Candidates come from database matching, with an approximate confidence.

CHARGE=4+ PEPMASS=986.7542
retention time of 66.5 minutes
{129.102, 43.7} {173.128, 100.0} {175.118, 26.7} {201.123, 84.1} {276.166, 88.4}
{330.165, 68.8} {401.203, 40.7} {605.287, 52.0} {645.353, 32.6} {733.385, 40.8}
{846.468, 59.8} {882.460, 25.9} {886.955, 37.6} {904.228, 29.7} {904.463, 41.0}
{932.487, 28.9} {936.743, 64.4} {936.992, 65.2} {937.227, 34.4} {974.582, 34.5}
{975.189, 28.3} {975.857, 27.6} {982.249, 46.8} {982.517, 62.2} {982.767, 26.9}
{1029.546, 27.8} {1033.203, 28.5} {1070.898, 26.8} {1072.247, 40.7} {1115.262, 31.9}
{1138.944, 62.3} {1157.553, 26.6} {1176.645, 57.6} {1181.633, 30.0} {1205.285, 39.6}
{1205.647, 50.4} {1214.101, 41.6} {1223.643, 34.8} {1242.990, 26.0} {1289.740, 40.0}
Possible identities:
  SLEAQAEKYSQKEDRYEEEIKVLSDKLKEAETR via the M+1 peak [probable]
Mods: none
Elemental formula: C169H276N46O62
Cleavages seen: 13 of 32
Protein: Tropomyosin alpha-1 chain (TPM1, P09493)
Residues: 206-238
Organism: Homo sapiens
Residues whose order the peaks leave open: S1-L2, Q5-K8, S10-V22, S24-D25, E29-E31
What each peak is: 173.128 is a2; 175.118 is y1; 201.123 is b2; 276.166 is y2; 330.165 is b3; 401.203 is b4; 605.287 is y5; 645.353 is y11++; 733.385 is y6; 846.468 is y7; 974.582 is y8; 975.189 is y24+++; 982.249 is p-NH3++++; 1029.546 is y25+++; 1070.898 is b27+++; 1176.645 is y10; 1205.285 is y30+++

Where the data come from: Sample origin: Homo sapiens. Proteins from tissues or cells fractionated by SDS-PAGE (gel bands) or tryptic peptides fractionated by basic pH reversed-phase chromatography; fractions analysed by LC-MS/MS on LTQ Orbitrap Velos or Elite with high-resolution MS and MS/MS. Recorded for this sample: clinical group: histologically normal; time: fetal; material: gut; extract: basic reversed-phase peptide fractionation; method: basic reversed-phase fractionation, LTQ Orbitrap Elite; fraction: 06. Cleavage enzyme: trypsin. Fragmentation by HCD.